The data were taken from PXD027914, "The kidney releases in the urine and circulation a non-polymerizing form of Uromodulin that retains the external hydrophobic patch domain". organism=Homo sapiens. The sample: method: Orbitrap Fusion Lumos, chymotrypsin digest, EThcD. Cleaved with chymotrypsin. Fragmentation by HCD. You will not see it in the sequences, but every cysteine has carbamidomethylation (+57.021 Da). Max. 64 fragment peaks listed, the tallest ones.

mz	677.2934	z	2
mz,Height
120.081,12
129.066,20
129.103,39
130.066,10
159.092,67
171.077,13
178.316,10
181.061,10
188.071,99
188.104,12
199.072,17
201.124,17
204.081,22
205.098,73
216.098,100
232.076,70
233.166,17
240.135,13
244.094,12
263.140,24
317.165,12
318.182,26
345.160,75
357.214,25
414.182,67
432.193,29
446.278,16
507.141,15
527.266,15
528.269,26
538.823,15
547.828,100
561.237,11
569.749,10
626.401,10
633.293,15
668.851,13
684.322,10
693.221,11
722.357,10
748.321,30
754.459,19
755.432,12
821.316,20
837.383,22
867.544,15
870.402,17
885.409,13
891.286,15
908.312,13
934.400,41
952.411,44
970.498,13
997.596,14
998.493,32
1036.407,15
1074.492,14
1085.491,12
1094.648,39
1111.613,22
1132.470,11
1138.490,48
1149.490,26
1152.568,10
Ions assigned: 205.098 = y1 +W; 318.182 = y2 +I; 446.278 = y3 +K; 722.357 = y5 +M[Oxidation]E; 837.383 = y6 +D; 952.411 = y7 +D; 1138.490 = y8 +W; 569.749 = y8^2; 216.098 = b2 +TN; 908.312 = b7; 1036.407 = b8 +K; 1149.490 = b9 +I; 934.400 = y7-18; 1074.492 = y8-64; 561.237 = y8-17^2; 199.072 = b2-17; 891.286 = b7-17; 1085.491 = b9-64; 1132.470 = b9-17; 188.104 = a2; 507.141 = int DDM[Oxidation]E; 159.092 = imm W
Best hit: TNWDDM[Oxidation]EKIW
Conf.: 99%
Mass error: +1.1 ppm; Intensity explained: 37%; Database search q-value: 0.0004; Termini: one end was not made by the enzyme; Order not fixed by the main ion series: T1-N2, M6-E7